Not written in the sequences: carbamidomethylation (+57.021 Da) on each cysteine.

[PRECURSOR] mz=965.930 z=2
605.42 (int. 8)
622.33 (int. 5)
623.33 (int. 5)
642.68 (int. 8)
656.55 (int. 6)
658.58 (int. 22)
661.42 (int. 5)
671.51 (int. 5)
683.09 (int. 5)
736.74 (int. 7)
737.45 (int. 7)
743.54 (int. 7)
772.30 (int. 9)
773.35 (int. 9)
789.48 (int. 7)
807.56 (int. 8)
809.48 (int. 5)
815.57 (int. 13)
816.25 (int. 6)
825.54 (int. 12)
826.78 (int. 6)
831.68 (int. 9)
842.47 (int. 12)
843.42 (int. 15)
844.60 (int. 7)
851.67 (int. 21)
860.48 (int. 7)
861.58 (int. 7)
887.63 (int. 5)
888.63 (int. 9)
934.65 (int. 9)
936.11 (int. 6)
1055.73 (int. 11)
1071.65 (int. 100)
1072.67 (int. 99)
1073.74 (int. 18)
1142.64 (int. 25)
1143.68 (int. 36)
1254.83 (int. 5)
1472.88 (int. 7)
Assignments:
y5	658.58
y8 +GGD	887.63
y10 +PS	1071.65
y11 +A	1142.64
y14^2 +SNQ	736.74
y16^2 +GT	815.57
b6	661.42
b7 +Q	789.48
b8 +A	860.48
b7-NH3	772.30
b8-H2O	842.47
b8-NH3	843.42
b8-NH3 isotope	844.60
Peptide: WDGTSNQAPSGGDQQLNR - 90%
Modifications: none | Chemical formula: C78H119N27O31 | Theoretical neutral mass: 1929.8565 Da | Matched intensity: 41% | Bonds covered: 7 of 17 | Measured neutral mass: 1929.845 Da

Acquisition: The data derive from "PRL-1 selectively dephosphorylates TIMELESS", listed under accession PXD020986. Species of origin: Drosophila melanogaster. Recorded for this sample: strain: S2; material: cells, immunoprecipitated gel band. Enzyme used for proteolysis: trypsin. Fragmentation by CID; spectra measured on LTQ Orbitrap Elite. Fragment m/z values are accurate only to about 0.5.